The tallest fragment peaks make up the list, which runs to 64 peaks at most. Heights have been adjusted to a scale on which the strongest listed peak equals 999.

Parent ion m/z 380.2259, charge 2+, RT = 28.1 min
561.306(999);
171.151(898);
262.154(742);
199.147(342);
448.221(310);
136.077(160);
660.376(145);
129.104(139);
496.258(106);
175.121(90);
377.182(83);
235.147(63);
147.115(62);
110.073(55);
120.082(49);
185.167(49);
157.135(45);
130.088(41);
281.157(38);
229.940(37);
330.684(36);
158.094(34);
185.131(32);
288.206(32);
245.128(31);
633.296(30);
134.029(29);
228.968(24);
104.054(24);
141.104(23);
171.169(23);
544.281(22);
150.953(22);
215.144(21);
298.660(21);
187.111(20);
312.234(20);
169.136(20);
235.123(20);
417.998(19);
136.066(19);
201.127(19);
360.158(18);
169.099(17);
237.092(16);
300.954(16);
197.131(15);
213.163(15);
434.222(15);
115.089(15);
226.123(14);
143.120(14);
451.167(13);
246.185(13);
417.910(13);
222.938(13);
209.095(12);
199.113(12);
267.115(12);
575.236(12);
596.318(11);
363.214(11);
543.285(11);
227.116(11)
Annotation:
- 561.306: y5
- 171.151: a2
- 262.154: y2
- 199.147: b2
- 448.221: y4
- 660.376: y6
- 175.121: y1
- 377.182: y3
- 185.167: int. VI-CO
- 157.135: int. IA-CO
- 281.157: y5++
- 158.094: y1-NH3
- 185.131: int. IA
- 245.128: y2-NH3
- 544.281: y5-NH3
- 312.234: b3
- 360.158: y3-NH3
- 213.163: int. VI
Top hit: VVIADSR, 0.99
Mods: none; Chemical formula: C32H58N10O11; Calculated mass: 758.4287 Da; Share of listed intensity explained: 74%; Backbone bonds with an ion: 6 of 6; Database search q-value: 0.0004; Neutral mass: 758.437 Da; Stretches of unproven order: none

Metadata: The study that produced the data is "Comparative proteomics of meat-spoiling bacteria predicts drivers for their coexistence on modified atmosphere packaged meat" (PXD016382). Sample conditions: material: bacterial cells; medium: meat simulation medium; time: exponential growth phase. Enzymatic digestion was performed using trypsin. Acquisition: HCD on Q Exactive HF-X.